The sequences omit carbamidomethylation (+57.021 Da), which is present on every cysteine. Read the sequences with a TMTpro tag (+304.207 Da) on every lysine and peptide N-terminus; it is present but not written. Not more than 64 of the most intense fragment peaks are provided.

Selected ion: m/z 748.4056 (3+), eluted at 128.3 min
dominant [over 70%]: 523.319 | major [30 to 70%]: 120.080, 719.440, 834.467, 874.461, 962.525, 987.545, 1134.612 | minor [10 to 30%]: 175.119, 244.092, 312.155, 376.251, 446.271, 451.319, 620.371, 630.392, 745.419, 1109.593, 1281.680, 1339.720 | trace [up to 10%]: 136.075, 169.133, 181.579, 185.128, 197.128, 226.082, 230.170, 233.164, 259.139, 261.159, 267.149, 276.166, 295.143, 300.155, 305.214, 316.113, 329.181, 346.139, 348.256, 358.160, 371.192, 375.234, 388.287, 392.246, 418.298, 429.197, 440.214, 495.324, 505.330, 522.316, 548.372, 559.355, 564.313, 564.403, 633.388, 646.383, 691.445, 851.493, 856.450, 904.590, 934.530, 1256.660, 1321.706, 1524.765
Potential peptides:
1. AFPVDQFFLEDALAVTR, 0.99
Mods: only the fixed ones | Monoisotopic mass: 2242.1959 Da | Precursor mass error: -0.4 ppm | Intensity explained: 87% | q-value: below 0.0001 | Protein: Putative ATP-dependent RNA helicase DHX57 (Dhx57, Q6P5D3) | Precursor neutral mass: 2242.195 Da
Fragment matches:
- 120.080: F immonium
- 169.133: internal PV-CO
- 175.119: y1
- 185.128: internal AL
- 197.128: internal PV
- 233.164: internal FL-CO
- 244.092: internal DQ
- 259.139: y2-NH3
- 261.159: internal FL
- 267.149: internal FF-CO
- 276.166: y2
- 295.143: internal FF
- 300.155: internal DAL
- 305.214: whole tag
- 312.155: internal PVD
- 316.113: internal EDA
- 348.256: a1
- 358.160: internal LED
- 371.192: internal DALA
- 375.234: y3
- 376.251: b1
- 429.197: internal LEDA
- 440.214: internal PVDQ
- 446.271: y4
- 495.324: a2
- 523.319: b2
- 559.355: y5
- 620.371: b3
- 630.392: y6
- 691.445: a4
- 719.440: b4
- 745.419: y7
- 834.467: b5
- 856.450: y8-H2O
- 874.461: y8
- 934.530: a6
- 962.525: b6
- 987.545: y9
- 1109.593: b7
- 1134.612: y10
- 1256.660: b8
- 1281.680: y11
- 1524.765: y13

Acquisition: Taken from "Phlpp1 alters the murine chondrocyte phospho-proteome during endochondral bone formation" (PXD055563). Sample from Mus musculus. Sample details: material: chondrocytes; extract: total protein (unenriched); fraction: 09. Protease for the digest: trypsin. Instrument = Orbitrap Fusion Lumos.